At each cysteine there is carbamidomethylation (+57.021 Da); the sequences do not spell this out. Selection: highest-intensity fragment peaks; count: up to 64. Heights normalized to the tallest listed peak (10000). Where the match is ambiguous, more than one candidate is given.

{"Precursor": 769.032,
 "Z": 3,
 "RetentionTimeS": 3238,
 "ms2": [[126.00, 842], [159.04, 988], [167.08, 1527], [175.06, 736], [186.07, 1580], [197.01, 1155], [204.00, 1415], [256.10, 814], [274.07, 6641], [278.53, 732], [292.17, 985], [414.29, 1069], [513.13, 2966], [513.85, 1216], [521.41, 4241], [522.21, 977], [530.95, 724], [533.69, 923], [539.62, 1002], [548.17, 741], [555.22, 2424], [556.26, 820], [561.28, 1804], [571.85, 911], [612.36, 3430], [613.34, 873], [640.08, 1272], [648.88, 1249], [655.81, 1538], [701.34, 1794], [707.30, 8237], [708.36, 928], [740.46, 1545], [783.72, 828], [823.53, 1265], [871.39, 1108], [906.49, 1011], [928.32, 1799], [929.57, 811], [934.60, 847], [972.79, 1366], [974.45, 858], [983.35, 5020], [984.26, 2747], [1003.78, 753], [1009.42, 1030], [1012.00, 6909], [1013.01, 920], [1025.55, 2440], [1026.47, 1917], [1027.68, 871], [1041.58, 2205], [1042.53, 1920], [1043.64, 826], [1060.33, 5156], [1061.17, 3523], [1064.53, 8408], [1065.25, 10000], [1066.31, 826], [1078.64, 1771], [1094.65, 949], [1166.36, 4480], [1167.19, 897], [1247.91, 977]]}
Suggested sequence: GEPGPGGRPGFPGTPGM[Oxidation]QGPPGER
Estimated confidence: 55%
Could also be: GEPGPGGRPGFPGTP[Oxidation]GMQGPPGER - 25%; GEPGPGGRPGFP[Oxidation]GTPGMQGPPGER - 15%
Protein: Collagen alpha-1(XII) chain (COL12A1, Q99715); Taxon: Homo sapiens; Observed mass: 2304.074 Da
Peak assignments for the first candidate:
- a2, 159.04
- y1, 175.06
- a3, 256.10
- y5²⁺, 278.53
- y10²⁺, 521.41
- y5, 555.22
- y5 M+1, 556.26
- y11²⁺, 571.85
- y6, 612.36
- y6 M+1, 613.34
- y13²⁺, 648.88
- y20³⁺, 655.81
- y22³⁺, 707.30
- y7, 740.46
- b17²⁺, 783.72
- y19²⁺, 934.60
- y20²⁺, 983.35
- b11, 1009.42
- y10, 1041.58
- y22²⁺, 1060.33

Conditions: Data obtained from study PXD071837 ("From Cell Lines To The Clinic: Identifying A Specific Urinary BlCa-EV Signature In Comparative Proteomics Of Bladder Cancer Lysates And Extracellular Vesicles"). The analysed material came from Homo sapiens. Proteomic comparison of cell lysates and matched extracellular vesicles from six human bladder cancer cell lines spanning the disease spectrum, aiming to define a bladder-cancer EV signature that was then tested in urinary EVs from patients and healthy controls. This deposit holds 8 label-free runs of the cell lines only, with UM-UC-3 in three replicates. Protease for the digest: trypsin. Instrument: Orbitrap Eclipse (fragmentation by HCD). MS2 resolution: low (0.5 m/z tolerance).